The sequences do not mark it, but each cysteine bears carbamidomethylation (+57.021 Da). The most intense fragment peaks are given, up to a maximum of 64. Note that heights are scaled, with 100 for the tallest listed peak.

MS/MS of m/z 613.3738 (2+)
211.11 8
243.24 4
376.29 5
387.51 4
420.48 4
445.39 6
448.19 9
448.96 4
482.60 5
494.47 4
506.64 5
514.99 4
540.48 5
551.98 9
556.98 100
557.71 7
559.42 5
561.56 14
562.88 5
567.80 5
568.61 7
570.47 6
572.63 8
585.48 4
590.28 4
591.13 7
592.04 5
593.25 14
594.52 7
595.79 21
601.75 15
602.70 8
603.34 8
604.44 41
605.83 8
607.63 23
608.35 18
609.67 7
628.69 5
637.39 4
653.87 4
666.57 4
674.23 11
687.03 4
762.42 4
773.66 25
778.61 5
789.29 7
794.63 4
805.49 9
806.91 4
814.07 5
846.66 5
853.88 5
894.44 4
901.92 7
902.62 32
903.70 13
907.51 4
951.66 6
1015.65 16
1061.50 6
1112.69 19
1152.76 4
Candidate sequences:
1. IPIEVLLEATK | 75%
2. IPLEVLLEATK | 20%
Measured neutral mass: 1224.733 Da
Peak assignments (best match): 211.11 -> b2 | 448.19 -> y4 | 556.98 -> y10²⁺ | 561.56 -> y5 | 604.44 -> precursor-H2O²⁺ | 674.23 -> y6 | 773.66 -> y7 | 778.61 -> b7 | 902.62 -> y8 | 903.70 -> y8+i | 907.51 -> b8 | 1015.65 -> y9 | 1112.69 -> y10

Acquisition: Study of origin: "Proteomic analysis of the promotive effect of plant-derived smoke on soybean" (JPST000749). The sample: organism: Glycine max (soybean). Enzyme: trypsin. For these measurements the instrument was LTQ Orbitrap. MS2 resolution: low (0.5 m/z tolerance).